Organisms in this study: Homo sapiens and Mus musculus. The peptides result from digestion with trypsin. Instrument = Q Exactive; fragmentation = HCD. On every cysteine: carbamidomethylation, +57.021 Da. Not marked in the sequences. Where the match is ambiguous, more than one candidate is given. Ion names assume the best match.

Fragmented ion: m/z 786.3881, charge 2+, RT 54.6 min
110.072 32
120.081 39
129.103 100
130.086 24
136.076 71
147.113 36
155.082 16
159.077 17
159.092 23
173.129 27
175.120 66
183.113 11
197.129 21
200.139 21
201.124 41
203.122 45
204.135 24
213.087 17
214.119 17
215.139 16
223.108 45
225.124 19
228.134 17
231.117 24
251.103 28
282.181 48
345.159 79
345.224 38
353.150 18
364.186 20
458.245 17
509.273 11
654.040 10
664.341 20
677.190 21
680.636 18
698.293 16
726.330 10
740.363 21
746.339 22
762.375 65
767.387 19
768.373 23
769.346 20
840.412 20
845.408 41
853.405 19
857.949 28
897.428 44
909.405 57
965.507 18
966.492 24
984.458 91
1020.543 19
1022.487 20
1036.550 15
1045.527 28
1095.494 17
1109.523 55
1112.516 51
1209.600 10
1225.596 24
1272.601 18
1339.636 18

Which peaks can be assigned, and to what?
y1 at 175.120 | y3 at 345.224 | y8 at 762.375 | y9 at 909.405 | y10 at 1022.487 | y11 at 1109.523 | y12 at 1272.601 | b2 at 201.124 | b11 at 1112.516 | y9-CH4SO at 845.408 | y11-CH4SO at 1045.527 | b2-H2O at 183.113 | b3-H2O at 282.181 | a2 at 173.129 | internal YSI at 364.186 | imm. Y at 136.076

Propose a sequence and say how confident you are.
ISVYSIM(+15.99)GGSTDGLR
Estimated probability: 90%

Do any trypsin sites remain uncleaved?
No missed cleavages.

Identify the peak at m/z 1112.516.
For m/z 1112.516, the assignment is b11: the first 11 residues (ISVYSIMGGST), charge 1+.

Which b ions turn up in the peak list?
b2 and b11.